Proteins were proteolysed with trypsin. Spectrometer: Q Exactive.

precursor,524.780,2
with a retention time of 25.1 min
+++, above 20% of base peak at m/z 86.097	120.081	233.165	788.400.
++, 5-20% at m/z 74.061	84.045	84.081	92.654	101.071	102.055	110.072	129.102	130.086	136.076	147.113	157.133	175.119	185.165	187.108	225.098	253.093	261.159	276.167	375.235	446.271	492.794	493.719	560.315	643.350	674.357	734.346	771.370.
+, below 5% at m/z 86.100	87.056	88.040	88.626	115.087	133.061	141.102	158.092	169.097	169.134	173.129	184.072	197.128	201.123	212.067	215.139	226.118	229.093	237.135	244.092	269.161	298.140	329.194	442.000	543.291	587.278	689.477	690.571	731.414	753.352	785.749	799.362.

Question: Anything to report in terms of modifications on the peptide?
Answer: No, nothing to report.

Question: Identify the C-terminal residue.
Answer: Arginine, written R.

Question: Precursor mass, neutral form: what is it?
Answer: Subtract 1.00728 from the m/z and multiply the result by 2: 1047.545 Da.

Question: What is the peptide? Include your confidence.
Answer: FINNNAVTR
ID confidence: 99%

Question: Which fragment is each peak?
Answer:
175.119 y1+
276.167 y2+
375.235 y3+
446.271 y4+
560.315 y5+
674.357 y6+
788.400 y7+
261.159 b2+
158.092 y1-NH3+
543.291 y5-NH3+
771.370 y7-NH3+
233.165 a2+
173.129 int. VT-CO
201.123 int. VT
229.093 int. NN
74.061 imm(T)
86.097 imm(L/I)
87.056 imm(N)
120.081 imm(F)

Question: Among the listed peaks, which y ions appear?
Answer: y1, y2, y3, y4, y5, y6 and y7.

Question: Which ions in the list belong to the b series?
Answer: b2.

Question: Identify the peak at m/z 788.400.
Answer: m/z 788.400 is identified as y7+, representing the last 7 residues (NNNAVTR), charge 1+.

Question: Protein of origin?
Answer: Cullin-1 (CUL1, A0A671XA06), residues 402 to 410.